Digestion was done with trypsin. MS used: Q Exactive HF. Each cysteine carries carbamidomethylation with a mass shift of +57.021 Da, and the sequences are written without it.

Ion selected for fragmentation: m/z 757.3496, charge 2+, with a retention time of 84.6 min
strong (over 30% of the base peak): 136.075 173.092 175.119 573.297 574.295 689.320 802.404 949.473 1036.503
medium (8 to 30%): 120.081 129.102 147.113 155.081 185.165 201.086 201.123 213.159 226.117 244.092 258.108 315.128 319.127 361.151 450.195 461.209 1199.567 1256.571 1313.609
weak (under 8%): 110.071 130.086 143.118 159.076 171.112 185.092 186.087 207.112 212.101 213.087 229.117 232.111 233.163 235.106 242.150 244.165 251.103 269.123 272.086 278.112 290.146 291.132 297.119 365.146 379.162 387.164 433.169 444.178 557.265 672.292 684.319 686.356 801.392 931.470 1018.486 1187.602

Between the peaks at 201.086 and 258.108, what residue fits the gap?
Observed difference: 57.022. Matching residue: glycine (G). Residue mass: 57.021.

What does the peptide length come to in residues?
14 amino acid residues.

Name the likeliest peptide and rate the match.
AEGGYSFIDLGNDR
Confidence: very high

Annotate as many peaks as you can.
- F immonium, 120.081
- Y immonium, 136.075
- internal-LG-CO, 143.118
- internal-LG, 171.112
- a(2), 173.092
- y(1), 175.119
- b(2), 201.086
- internal-ID-CO, 201.123
- internal-SF-CO, 207.112
- internal-ID, 229.117
- internal-SF, 235.106
- internal-EGG, 244.092
- internal-YS, 251.103
- b(3), 258.108
- internal-GGY, 278.112
- y(2), 290.146
- b(4)-H2O, 297.119
- b(4), 315.128
- internal-GGYS, 365.146
- y(3)-NH3, 387.164
- y(4)-NH3, 444.178
- y(4), 461.209
- y(5)-NH3, 557.265
- y(5), 574.295
- y(6)-NH3, 672.292
- y(6), 689.320
- y(7), 802.404
- y(8)-H2O, 931.470
- y(8), 949.473
- y(9)-H2O, 1018.486
- y(9), 1036.503
- y(10), 1199.567
- y(12), 1313.609

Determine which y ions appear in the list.
y1, y2, y4, y5, y6, y7, y8, y9, y10 and y12.

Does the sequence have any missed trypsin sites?
It has none.

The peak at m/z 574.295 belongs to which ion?
You are looking at y(5) at m/z 574.295, which corresponds to the last 5 residues (LGNDR), charge 1+.